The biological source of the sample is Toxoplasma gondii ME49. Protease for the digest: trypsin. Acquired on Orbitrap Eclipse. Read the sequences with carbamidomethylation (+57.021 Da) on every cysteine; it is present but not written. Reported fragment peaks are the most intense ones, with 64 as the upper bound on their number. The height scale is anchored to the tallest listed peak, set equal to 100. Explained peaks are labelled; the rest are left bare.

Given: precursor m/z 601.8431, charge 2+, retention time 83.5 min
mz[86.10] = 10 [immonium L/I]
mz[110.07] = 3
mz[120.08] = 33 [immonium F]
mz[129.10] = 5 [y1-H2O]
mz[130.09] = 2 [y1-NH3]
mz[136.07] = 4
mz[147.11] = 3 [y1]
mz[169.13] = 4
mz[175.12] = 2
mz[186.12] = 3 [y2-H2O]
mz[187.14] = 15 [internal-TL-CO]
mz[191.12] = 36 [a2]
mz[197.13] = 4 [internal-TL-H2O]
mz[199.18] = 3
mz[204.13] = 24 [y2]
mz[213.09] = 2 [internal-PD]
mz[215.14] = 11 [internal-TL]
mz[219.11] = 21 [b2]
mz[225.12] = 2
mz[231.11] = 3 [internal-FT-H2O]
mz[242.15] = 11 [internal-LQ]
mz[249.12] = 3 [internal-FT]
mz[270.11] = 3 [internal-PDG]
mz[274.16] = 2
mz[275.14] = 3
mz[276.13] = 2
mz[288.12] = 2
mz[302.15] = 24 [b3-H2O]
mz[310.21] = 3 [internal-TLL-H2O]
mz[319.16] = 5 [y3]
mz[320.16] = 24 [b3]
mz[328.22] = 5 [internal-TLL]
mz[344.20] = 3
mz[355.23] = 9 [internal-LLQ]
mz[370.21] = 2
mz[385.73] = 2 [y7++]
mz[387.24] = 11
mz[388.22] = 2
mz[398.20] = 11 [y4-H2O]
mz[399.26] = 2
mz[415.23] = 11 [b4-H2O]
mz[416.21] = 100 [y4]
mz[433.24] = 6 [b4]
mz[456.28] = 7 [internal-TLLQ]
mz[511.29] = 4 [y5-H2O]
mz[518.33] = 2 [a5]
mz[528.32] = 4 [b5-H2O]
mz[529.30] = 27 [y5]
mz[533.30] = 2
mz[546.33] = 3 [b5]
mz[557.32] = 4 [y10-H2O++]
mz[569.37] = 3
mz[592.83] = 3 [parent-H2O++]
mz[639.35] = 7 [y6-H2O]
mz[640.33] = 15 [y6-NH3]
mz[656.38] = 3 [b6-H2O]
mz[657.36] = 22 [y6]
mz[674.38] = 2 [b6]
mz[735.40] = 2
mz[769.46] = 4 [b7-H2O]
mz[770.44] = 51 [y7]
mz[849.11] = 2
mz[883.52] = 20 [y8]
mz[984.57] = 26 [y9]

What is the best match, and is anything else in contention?
AFTLLQIPDGK
Certainty: 99%
Other possibilities: n/a

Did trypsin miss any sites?
Count: 0.